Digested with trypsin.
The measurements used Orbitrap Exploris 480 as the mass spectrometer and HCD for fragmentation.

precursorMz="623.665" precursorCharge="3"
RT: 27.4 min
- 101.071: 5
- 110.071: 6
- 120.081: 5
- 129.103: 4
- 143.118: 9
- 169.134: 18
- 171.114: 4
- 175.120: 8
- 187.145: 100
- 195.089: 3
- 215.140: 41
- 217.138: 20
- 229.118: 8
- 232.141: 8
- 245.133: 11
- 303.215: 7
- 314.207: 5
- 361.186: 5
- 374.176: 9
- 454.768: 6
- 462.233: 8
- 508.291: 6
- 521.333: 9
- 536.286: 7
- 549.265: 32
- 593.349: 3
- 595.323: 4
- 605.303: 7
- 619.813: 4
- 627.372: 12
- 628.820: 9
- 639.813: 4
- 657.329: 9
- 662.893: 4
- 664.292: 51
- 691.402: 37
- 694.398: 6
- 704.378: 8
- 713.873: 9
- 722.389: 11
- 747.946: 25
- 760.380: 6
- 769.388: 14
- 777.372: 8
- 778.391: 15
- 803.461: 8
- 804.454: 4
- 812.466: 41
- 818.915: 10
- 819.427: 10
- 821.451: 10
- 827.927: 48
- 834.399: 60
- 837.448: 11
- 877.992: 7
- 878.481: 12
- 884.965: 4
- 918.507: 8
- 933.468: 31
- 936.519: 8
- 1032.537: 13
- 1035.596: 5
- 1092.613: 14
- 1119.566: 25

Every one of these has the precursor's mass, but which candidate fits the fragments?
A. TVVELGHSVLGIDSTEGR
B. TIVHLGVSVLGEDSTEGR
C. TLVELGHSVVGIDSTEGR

C, which is TLVELGHSVVGIDSTEGR.

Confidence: confident, 99%
Ions assigned: y1 (175.120) | y2 (232.141) | y3 (361.186) | y4 (462.233) | y5 (549.265) | y6 (664.292) | y7 (777.372) | y8 (834.399) | y9 (933.468) | y10 (1032.537) | y11 (1119.566) | y12++ (628.820) | y13++ (657.329) | y14++ (713.873) | y15++ (778.391) | y16++ (827.927) | b2 (215.140) | b3 (314.207) | b8 (837.448) | b9 (936.519) | b10 (1035.596) | b11 (1092.613) | b14++ (704.378) | b16++ (819.427) | y12-H2O++ (619.813) | y15-H2O++ (769.388) | y16-H2O++ (818.915) | b9-H2O (918.507) | a2 (187.145) | internal-LG-CO (143.118) | internal-LG (171.114) | internal-GH (195.089) | internal-VE (229.118) | Imm-H (110.071)